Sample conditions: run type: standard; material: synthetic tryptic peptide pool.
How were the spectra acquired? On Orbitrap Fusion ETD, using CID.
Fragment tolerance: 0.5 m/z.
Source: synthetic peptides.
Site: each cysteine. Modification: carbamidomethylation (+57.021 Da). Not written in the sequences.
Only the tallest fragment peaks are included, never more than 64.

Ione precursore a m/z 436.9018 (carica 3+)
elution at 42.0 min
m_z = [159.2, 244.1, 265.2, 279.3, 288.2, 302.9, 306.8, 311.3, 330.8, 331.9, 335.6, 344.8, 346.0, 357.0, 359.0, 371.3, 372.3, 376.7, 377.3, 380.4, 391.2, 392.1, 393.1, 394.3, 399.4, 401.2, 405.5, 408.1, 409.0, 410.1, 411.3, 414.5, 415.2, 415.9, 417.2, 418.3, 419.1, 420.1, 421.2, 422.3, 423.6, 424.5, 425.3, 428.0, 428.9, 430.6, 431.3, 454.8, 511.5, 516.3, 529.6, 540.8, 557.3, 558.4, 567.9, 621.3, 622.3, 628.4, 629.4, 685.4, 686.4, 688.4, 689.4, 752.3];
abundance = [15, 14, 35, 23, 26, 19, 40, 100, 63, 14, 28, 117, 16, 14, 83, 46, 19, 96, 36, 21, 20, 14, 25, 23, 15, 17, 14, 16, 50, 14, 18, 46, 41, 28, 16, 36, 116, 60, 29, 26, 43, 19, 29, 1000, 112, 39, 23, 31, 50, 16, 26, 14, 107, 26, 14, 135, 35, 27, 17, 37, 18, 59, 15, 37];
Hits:
#1 SRSLLMWM[Oxidation]LR | 0.90
PTMs: oxidation on M8
Precursor error: -0.5 ppm
Observed mass: 1307.684 Da
Order not shown by the fragments: S1-L5, W7-M8, L9-R10
Matched peaks: 279.3 b5++, 288.2 y2, 311.3 y4++, 344.8 b6++, 376.7 y5++, 557.3 b5, 558.4 b5 isotope, 621.3 y4, 622.3 y4 isotope, 688.4 b6, 689.4 b6 isotope, 752.3 y5